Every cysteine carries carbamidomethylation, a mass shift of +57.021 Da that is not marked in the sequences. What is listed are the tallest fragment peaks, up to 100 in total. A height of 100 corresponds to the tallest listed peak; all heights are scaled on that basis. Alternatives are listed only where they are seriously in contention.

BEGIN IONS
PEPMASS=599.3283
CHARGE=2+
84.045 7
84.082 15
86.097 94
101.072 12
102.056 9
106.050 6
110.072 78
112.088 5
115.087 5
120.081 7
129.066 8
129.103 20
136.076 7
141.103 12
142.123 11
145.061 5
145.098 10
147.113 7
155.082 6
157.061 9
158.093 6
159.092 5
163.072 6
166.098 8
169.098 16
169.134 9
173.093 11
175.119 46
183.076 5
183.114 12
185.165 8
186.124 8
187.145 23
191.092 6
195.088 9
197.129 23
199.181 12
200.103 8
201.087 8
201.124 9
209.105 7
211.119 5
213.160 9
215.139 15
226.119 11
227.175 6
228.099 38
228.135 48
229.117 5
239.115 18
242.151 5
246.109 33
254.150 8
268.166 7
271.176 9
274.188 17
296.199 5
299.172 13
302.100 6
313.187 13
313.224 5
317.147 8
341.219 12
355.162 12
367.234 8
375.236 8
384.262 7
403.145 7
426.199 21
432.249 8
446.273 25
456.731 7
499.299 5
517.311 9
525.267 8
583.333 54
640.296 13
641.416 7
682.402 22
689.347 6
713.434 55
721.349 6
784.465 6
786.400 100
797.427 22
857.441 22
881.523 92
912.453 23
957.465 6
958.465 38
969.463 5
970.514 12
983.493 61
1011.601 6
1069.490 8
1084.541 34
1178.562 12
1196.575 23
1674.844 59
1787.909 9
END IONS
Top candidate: GAVLAPGAEAVDK
Conf.: almost certain, 99%
Lower-ranked matches: -
PTMs: none
Calculated monoisotopic mass: 1196.6401 Da
Error: +1.6 ppm
Backbone bonds with an ion: 7 of 12
Species: Streptomyces rimosus
Measured neutral mass: 1196.642 Da
Stretches of unproven order: G1-A2, G7-E9, A10-D12
Ions assigned: 147.113 y1, 432.249 y4, 689.347 y7, 786.400 y8, 857.441 y9, 970.514 y10, 129.066 b2, 228.135 b3, 341.219 b4, 129.103 y1-H2O, 101.072 a2, 313.224 a4, 84.045 imm(E-H2O), 84.082 imm(K-NH3), 86.097 imm(L/I), 102.056 imm(E)

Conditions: The sample was obtained from Streptomyces rimosus subsp. rimosus. Experimental condition: material: cells. Digestion enzyme: trypsin. Data were collected on Q Exactive HF. Where isotope peaks gave a fragment's charge, it was converted to its singly charged m/z.